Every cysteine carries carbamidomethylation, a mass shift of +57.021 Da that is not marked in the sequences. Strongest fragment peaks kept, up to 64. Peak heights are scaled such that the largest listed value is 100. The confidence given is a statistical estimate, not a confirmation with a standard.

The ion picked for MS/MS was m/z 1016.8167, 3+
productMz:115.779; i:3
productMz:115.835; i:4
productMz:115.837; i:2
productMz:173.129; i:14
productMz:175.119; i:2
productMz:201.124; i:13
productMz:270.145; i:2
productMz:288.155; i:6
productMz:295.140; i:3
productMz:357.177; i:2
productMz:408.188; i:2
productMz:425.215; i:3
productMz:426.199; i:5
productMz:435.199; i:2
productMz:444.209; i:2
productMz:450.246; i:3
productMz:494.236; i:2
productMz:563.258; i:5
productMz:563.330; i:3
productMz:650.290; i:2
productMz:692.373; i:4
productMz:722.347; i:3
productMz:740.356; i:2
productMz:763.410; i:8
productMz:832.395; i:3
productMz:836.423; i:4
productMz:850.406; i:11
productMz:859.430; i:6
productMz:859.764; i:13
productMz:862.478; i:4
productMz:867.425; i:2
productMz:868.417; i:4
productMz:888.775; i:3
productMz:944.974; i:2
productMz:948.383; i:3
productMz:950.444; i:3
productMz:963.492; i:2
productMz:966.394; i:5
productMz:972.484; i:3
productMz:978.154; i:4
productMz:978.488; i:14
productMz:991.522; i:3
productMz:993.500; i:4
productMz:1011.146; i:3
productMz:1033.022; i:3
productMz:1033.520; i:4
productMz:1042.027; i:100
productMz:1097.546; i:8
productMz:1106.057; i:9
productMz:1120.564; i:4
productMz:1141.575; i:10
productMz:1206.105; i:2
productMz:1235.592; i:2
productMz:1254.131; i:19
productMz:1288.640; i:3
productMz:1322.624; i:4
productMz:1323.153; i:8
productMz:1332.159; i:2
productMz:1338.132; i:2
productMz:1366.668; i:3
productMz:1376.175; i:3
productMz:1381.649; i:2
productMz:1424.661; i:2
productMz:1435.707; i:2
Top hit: SLSSS[Phospho]PQAQPPRPAELSDEEVAELFQR
Match probability: 0.95
Mods: phosphorylation on S5; Formula: C127H203N36O49P; Bond coverage: 19 of 26; From protein: GRIP1-associated protein 1 (GRIPAP1, Q4V328); Position in protein: 688-714; Protein's organism: Homo sapiens
Ions assigned: 175.119 -> y1, 450.246 -> y3, 563.330 -> y4, 692.373 -> y5, 763.410 -> y6, 862.478 -> y7, 991.522 -> y8, 1120.564 -> y9, 1235.592 -> y10, 1322.624 -> y11, 1435.707 -> y12, 944.974 -> y16^2+, 993.500 -> y17^2+, 1042.027 -> y18^2+, 1106.057 -> y19^2+, 1141.575 -> y20^2+, 1254.131 -> y22^2+, 1424.661 -> y25^2+, 201.124 -> b2, 288.155 -> b3, 966.394 -> b9, 1033.022 -> y18-H2O^2+, 1033.520 -> y18-NH3^2+, 1097.546 -> y19-NH3^2+, 1288.640 -> y23-H3PO4^2+, 1332.159 -> y24-H3PO4^2+, 270.145 -> b3-H2O, 357.177 -> b4-H2O, 444.209 -> b5-H3PO4, 740.356 -> b8-H3PO4, 868.417 -> b9-H3PO4, 948.383 -> b9-H2O, 650.290 -> b12-NH3^2+, 173.129 -> a2, 1011.146 -> parent-NH3^3+, 425.215 -> int(PQAQ)

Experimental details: Sample: Homo sapiens. Sample details: material: brain tissue, entorhinal cortex; clinical group: Alzheimer's disease (Braak stage III-IV); extract: Fe(III)-IMAC phosphopeptide enrichment. Digestion: trypsin. For these measurements the instrument was Q Exactive HF and fragmentation was done by HCD.